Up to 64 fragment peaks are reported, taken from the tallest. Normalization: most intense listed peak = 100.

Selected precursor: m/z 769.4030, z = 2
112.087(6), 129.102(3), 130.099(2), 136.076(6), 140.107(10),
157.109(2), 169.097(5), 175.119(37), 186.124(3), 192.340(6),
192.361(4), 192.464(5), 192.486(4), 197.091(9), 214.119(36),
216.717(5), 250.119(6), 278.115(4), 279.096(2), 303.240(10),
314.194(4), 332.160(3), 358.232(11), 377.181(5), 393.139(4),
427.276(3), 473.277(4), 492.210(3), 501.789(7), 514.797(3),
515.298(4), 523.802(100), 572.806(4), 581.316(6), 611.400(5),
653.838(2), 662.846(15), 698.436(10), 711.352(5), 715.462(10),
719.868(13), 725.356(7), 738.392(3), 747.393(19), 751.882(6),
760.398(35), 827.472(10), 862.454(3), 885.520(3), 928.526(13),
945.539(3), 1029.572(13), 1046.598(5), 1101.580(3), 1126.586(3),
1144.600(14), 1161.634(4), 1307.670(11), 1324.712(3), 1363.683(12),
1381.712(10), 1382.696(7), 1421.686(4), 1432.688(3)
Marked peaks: 175.12 (y1), 715.46 (y5), 473.28 (y7 2+), 1046.60 (y8), 523.80 (y8 2+), 1161.63 (y9), 581.32 (y9 2+), 662.85 (y10 2+), 719.87 (y11 2+), 214.12 (b2), 377.18 (b3), 492.21 (b4), 1363.68 (b11), 157.11 (y1-H2O), 314.19 (y2-NH3), 427.28 (y3-NH3), 611.40 (y4-NH3), 698.44 (y5-NH3), 827.47 (y6-NH3), 928.53 (y7-NH3), 1029.57 (y8-NH3), 514.80 (y8-H2O 2+), 1144.60 (y9-NH3), 572.81 (y9-NH3 2+), 1307.67 (y10-NH3), 653.84 (y10-H2O 2+), 711.35 (y11-NH3 2+), 197.09 (b2-NH3), 186.12 (a2), 760.40 (p-H2O 2+), 250.12 (internal NY-CO), 278.12 (internal NY), 279.10 (internal YD), 393.14 (internal NYD), 112.09 (R-NH3 immonium), 136.08 (Y immonium)
Sequence: VNYDTTESK(prop)LRR
P(correct): 90%
Modified residues: propionylation on K9
Chemical formula: C65H108N20O23
Calculated monoisotopic mass: 1536.7896 Da
Mass error: +1.2 ppm
From protein: U1 small nuclear ribonucleoprotein 70 kDa (SNRNP70, P08621)
Neutral mass: 1536.791 Da

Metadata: The material is from Homo sapiens. The study asks how pediatric glioma histone H3.3 mutations (K27M, G34R, G34V) affect histone modifications alongside aberrant DNA repair. U2OS cells expressing SNAP-tagged wild-type or mutant H3.3 were extracted, and histone bands were profiled for post-translational modifications by label-free LC-MS/MS, with solvent blanks included. Conditions of this sample: strain: U2OS; material: cells (histone gel bands from total extract). Enzyme: trypsin. Instrument used: Q Exactive HF. Fragmentation used: HCD.